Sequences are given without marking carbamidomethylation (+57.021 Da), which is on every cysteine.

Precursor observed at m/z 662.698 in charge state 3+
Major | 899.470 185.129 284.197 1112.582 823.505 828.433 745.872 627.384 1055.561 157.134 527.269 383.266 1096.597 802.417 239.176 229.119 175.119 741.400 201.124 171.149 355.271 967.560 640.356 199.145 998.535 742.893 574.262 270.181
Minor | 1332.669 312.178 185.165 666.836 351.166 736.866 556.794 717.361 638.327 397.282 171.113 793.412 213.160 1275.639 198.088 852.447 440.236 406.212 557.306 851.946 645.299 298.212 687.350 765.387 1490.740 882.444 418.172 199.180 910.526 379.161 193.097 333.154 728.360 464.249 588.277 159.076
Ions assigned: 175.12: y1+, 312.18: y2+, 440.24: y3+, 527.27: y4+, 640.36: y5+, 741.40: y6+, 828.43: y7+, 899.47: y8+, 998.54: y9+, 1055.56: y10+, 1112.58: y11+, 556.79: y11++, 1275.64: y12+, 638.33: y12++, 1332.67: y13+, 666.84: y13++, 717.36: y14++, 1490.74: y15+, 745.87: y15++, 802.42: y16++, 851.95: y17++, 185.13: b2+, 284.20: b3+, 383.27: b4+, 406.21: y7-NH3++, 882.44: y8-NH3+, 736.87: y15-H2O++, 793.41: y16-H2O++, 157.13: a2+, 355.27: a4+, 159.08: int(GT), 171.11: int(AV), 171.15: int(VV-CO), 185.17: int(VI-CO), 199.15: int(VV), 201.12: int(LS), 213.16: int(VI), 270.18: int(AVV), 379.16: int(GTGY), 852.45: y17++ isotope
Possible sequences:
1) LAVVIGTGYGGVASTLSQHR (very high)
PTMs: none | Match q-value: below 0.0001 | Residues the ladder does not order: L1-A2
Another precursor seems to contribute: VEEGSPVPELLR (2+), giving 229.12: b2+, 627.38: y5+, 823.51: y7+, 967.56: y9+, 1096.60: y10+

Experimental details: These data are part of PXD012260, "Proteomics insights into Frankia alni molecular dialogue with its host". Species: Frankia alni ACN14a. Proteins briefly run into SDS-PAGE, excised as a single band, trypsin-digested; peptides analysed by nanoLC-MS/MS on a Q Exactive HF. Sample details: strain: ACN14a. The proteins were cleaved with trypsin.